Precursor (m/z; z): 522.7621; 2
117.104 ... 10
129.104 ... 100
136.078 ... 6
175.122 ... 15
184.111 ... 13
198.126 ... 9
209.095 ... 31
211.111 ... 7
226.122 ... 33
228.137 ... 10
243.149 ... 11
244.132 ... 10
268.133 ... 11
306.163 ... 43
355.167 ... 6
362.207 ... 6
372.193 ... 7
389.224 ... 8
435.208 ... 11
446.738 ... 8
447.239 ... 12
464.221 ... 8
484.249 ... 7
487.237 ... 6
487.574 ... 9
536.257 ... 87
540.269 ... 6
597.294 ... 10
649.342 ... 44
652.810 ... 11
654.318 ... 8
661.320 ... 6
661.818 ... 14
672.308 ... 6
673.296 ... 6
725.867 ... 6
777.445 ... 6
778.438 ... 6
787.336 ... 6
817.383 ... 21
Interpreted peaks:
| m/z | ion |
|---|---|
| 362.207 | y3 +NTK |
| 654.318 | y5 +YE |
| 817.383 | y6 +Y |
| 228.137 | b2 +VQ |
| 464.221 | y7-H2O++ |
| 211.111 | b2-NH3 |
| 536.257 | b4-H2O |
| 136.078 | imm. Y |
Peptide: VQYYENTK, probability 90%
Modified residues: none
Elemental formula: C47H69N11O16
Calculated mass: 1043.4924 Da
Explained intensity: 24%
Neutral mass: 1043.510 Da
Residues the ladder does not order: V1-Q2, Y4-E5, N6-K8

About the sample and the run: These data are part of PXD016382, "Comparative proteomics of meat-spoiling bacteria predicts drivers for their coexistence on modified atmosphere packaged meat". Sample conditions: material: bacterial cells; medium: meat simulation medium; time: exponential growth phase. Proteolysis: trypsin. The instrument in this experiment was Q Exactive HF-X; ions were fragmented by HCD.